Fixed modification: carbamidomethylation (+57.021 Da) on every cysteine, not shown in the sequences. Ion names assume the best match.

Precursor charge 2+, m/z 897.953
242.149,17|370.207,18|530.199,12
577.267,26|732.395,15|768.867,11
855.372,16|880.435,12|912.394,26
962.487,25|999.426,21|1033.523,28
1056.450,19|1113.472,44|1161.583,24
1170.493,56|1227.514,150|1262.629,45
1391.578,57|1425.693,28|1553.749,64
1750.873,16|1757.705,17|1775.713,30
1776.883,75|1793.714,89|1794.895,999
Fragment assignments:
242.149	b2
370.207	b3
732.395	y7
768.867	y14-NH3^2+
962.487	y9
1033.523	y10
1161.583	y11
1262.629	y12
1425.693	y13
1553.749	y14
1794.895	prec
Peptide: LQQYTQATESSGRTPK, probability 90%
Modified residues: none | Cleavages seen: 7 of 15 | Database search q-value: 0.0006 | Source protein: Lymphocyte-specific protein 1 (Lsp1, P19973)

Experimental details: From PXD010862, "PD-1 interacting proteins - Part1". The sample comes from Mus musculus. The study identifies proteins interacting with the coinhibitory receptor PD-1 in primary mouse CD4+ effector T cells by affinity purification of endogenously Twin-Strep-tagged PD-1 followed by mass spectrometry. Cells from PD-1-OST knock-in mice and from wild-type control mice were left unstimulated or treated with pervanadate for 2, 5 or 15 min, in three independent biological replicates. Sample details: material: CD4+ effector T cells; extract: Strep-Tactin affinity purification of PD-1 complexes. Proteolytic enzyme: trypsin. Measured on Orbitrap Fusion Lumos. Multiply charged fragments may be listed at their singly charged m/z, since the data were charge-deconvoluted.